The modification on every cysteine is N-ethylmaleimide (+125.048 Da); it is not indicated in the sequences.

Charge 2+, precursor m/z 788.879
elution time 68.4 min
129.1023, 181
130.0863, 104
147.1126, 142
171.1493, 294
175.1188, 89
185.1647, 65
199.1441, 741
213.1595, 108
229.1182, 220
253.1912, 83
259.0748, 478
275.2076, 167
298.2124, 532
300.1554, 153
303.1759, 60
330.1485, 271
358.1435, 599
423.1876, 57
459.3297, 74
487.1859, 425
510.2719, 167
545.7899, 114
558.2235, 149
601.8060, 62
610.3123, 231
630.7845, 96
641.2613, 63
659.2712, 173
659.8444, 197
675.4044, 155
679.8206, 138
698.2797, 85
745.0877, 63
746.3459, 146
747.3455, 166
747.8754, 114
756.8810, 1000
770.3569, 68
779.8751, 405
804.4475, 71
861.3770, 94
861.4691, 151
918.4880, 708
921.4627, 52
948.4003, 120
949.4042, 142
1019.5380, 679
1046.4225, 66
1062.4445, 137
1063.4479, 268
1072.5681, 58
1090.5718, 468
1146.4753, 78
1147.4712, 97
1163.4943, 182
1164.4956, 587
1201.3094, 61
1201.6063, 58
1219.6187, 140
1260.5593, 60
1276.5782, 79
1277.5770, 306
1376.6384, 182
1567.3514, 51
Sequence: (pyro)-QM(ox)VEATGGESEALKK
Confidence in the match: 99%
Alternative assignments: nothing close
PTMs: cyclisation to pyroglutamate on the N-terminus and oxidation on M2
Formula: C65H109N17O26S
Calculated monoisotopic mass: 1575.7450 Da
Matched intensity: 60%
Backbone bonds with an ion: 11 of 14
Precursor neutral mass: 1575.743 Da
Assignments: y1-H2O at 129.1023, y1-NH3 at 130.0863, y1 at 147.1126, int. VE at 229.1182, b2 at 259.0748, y2 at 275.2076, int. VEA at 300.1554, a3 at 330.1485, b3 at 358.1435, b4-CH4SO at 423.1876, y4 at 459.3297, b4 at 487.1859, y10^2+ at 510.2719, y11^2+ at 545.7899, b5 at 558.2235, y12^2+ at 610.3123, b6-H2O at 641.2613, b6 at 659.2712, y13^2+ at 659.8444, y6 at 675.4044, b7-H2O at 698.2797, p-CH4SO^2+ at 756.8810, p-H2O^2+ at 779.8751, y7 at 804.4475, y8 at 861.4691, y9 at 918.4880, y10 at 1019.5380, y11-H2O at 1072.5681, y11 at 1090.5718, y12-H2O at 1201.6063, y12 at 1219.6187
Likely interfering peptide: VVVLTNSDGEEQQR [z=2] - y1 at 175.1188, b2 at 199.1441, b3 at 298.2124, y2 at 303.1759, y6 at 746.3459, y8 at 948.4003, y9 at 1062.4445, y10 at 1163.4943, y11 at 1276.5782

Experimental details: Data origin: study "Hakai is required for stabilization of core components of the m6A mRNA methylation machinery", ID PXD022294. The material is from Drosophila melanogaster. The sample: strain: S2R+; material: cells; genotype: control knockdown (lacZ dsRNA). Proteins were cut into peptides with trypsin. Recorded with HCD fragmentation (instrument: Q Exactive Plus).